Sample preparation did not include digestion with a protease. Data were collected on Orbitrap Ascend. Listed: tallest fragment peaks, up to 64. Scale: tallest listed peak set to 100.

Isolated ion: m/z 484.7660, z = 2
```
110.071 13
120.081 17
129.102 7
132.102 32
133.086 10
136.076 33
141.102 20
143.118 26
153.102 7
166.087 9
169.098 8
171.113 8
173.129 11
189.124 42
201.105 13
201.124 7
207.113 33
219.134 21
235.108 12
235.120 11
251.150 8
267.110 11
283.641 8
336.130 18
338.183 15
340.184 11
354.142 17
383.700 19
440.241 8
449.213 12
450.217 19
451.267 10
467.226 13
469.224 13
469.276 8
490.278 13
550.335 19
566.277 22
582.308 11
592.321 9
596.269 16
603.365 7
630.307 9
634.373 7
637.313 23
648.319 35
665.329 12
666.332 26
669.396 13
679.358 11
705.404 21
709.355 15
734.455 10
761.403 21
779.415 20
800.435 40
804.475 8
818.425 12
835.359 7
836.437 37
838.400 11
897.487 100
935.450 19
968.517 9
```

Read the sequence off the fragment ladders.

With m/z 484.7660 and charge 2+, the precursor has a neutral mass of 967.517 Da.

y series, read from the C-terminus, starting from water plus a proton (19.018):
y1 132.102: +113.084 = L/I
y2 219.134: +87.032 = S
y4 469.276: +250.142 = a gap that may be H + L/I (this step gives no order)
y6 669.396: +200.120 = a gap that may be L/I + S, or T + V (this step gives no order)
y7 800.435: +131.039 = M
y8 897.487: +97.052 = P
Subtract the last y ion from the whole peptide (MH+): 71.04 = A

Starting from a proton (1.007), the b series reads from the N-terminus:
b2 169.098: +168.091 = a gap that may be A + P (this step gives no order)
b? 637.313: +468.215 = unidentified residues
Last b -> MH+ - H2O (whole peptide): 313.20 = unidentified residues

The complement of y 469.276 lies 137.06 from b 637.313: H
The complement of y 219.134 lies 113.09 from b 637.313: L/I

Sequence with mass gaps: APM<200.120>HLSL. Read L as L or I.

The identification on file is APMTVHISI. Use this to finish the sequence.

Gap 200.120 -> TV (200.116)
Total: 967.516 Da calculated, 967.517 Da from the precursor.

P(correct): 99%
What each peak is: 110.071 H immonium, 132.102 y1+, 141.102 a2+, 169.098 b2+, 201.124 y2-H2O+, 219.134 y2+, 338.183 int(TVH), 440.241 y8-H2O++, 451.267 y4-H2O+, 469.224 int(MTVH), 469.276 y4+, 550.335 y5-H2O+, 566.277 int(PMTVH), 637.313 b6+, 669.396 y6+, 679.358 int(PMTVHI), 800.435 y7+, 897.487 y8+